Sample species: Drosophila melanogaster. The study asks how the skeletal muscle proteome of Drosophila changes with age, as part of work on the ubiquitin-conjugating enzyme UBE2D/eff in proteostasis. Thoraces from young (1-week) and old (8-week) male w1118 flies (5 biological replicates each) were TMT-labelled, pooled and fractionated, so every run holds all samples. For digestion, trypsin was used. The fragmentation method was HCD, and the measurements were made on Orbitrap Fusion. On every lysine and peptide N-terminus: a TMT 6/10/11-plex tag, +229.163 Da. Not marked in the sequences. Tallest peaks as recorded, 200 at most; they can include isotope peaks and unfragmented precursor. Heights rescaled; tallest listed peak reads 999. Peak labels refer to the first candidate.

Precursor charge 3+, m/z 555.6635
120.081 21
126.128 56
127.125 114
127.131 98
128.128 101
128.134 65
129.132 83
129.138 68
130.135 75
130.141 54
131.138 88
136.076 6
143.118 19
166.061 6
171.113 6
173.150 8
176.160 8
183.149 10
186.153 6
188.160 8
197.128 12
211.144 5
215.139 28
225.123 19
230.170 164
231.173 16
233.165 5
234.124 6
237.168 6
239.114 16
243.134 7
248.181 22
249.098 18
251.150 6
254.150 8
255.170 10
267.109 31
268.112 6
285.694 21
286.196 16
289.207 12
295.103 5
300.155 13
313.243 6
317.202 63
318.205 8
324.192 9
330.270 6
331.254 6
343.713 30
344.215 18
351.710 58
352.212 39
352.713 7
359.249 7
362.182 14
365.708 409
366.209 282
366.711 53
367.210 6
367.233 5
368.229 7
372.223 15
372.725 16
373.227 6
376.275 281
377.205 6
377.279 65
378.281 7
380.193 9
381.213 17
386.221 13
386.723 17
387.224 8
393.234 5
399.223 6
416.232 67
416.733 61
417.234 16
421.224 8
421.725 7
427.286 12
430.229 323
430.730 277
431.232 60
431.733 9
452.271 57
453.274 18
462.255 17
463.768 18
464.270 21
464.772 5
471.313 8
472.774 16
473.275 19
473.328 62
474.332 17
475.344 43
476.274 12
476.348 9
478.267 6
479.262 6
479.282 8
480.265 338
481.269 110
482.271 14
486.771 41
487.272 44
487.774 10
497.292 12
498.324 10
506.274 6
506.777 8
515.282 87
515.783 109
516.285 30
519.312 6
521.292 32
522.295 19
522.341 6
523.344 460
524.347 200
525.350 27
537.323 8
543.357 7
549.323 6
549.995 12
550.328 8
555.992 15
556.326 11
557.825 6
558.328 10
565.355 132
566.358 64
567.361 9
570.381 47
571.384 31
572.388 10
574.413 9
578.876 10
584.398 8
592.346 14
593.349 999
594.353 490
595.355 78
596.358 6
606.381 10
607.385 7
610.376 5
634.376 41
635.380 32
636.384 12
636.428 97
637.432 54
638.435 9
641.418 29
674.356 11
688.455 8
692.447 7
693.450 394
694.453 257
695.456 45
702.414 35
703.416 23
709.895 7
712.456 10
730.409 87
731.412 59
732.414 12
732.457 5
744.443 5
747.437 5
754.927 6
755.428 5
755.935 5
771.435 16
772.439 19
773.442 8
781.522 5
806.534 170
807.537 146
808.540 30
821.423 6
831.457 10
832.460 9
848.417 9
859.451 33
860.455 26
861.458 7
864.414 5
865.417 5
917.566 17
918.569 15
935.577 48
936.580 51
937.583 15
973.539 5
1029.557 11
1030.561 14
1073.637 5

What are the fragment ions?
376.275 -> y(1), 523.344 -> y(2), 636.428 -> y(3), 693.450 -> y(4), 806.534 -> y(5), 935.577 -> y(6), 317.202 -> b(1), 480.265 -> b(2), 593.349 -> b(3), 730.409 -> b(4), 365.708 -> b(4)^2, 859.451 -> b(5), 430.229 -> b(5)^2, 486.771 -> b(6)^2, 1029.557 -> b(7), 515.282 -> b(7)^2, 359.249 -> y(1)-NH3, 917.566 -> y(6)-H2O, 462.255 -> b(2)-H2O, 421.224 -> b(5)-H2O^2, 506.274 -> b(7)-H2O^2, 289.207 -> a(1), 452.271 -> a(2), 565.355 -> a(3), 702.414 -> a(4), 831.457 -> a(5), 143.118 -> int(LG-CO), 171.113 -> int(LG), 215.139 -> int(EL-CO), 225.123 -> int(EL-H2O), 239.114 -> int(HE-CO), 243.134 -> int(EL), 249.098 -> int(HE-H2O), 251.150 -> int(LH), 267.109 -> int(HE), 300.155 -> int(ELG), 362.182 -> int(LHE-H2O), 380.193 -> int(LHE), 120.081 -> immonium F, 136.076 -> immonium Y, 230.170 -> intact tag, 126.128 -> reporter, 127.125 -> reporter, 127.131 -> reporter, 128.128 -> reporter, 128.134 -> reporter, 129.132 -> reporter, 129.138 -> reporter, 130.135 -> reporter, 130.141 -> reporter, 131.138 -> reporter, 231.173 -> intact tag isotope, 268.112 -> int(HE) isotope, 318.205 -> b(1) isotope, 366.209 -> b(4)^2 isotope, 366.711 -> b(4)^2 2nd isotope, 367.210 -> b(4)^2 3rd isotope, 377.279 -> y(1) isotope, 378.281 -> y(1) 2nd isotope, 421.725 -> b(5)-H2O^2 isotope, 430.730 -> b(5)^2 isotope, 431.232 -> b(5)^2 2nd isotope, 431.733 -> b(5)^2 3rd isotope, 453.274 -> a(2) isotope, 481.269 -> b(2) isotope, 482.271 -> b(2) 2nd isotope, 487.272 -> b(6)^2 isotope, 487.774 -> b(6)^2 2nd isotope, 515.783 -> b(7)^2 isotope, 516.285 -> b(7)^2 2nd isotope, 524.347 -> y(2) isotope, 525.350 -> y(2) 2nd isotope, 566.358 -> a(3) isotope, 567.361 -> a(3) 2nd isotope, 594.353 -> b(3) isotope, 595.355 -> b(3) 2nd isotope, 596.358 -> b(3) 3rd isotope, 637.432 -> y(3) isotope, 638.435 -> y(3) 2nd isotope, 694.453 -> y(4) isotope, 695.456 -> y(4) 2nd isotope, 703.416 -> a(4) isotope, 731.412 -> b(4) isotope, 732.414 -> b(4) 2nd isotope, 807.537 -> y(5) isotope, 808.540 -> y(5) 2nd isotope, 832.460 -> a(5) isotope, 860.455 -> b(5) isotope, 861.458 -> b(5) 2nd isotope, 918.569 -> y(6)-H2O isotope, 936.580 -> y(6) isotope, 937.583 -> y(6) 2nd isotope, 1030.561 -> b(7) isotope

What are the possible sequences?
SYLHELGIFK (0.99)

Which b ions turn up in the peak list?
b1, b2, b3, b4, b5, b6 and b7.

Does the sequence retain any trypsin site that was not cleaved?
None.

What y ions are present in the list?
y1, y2, y3, y4, y5 and y6.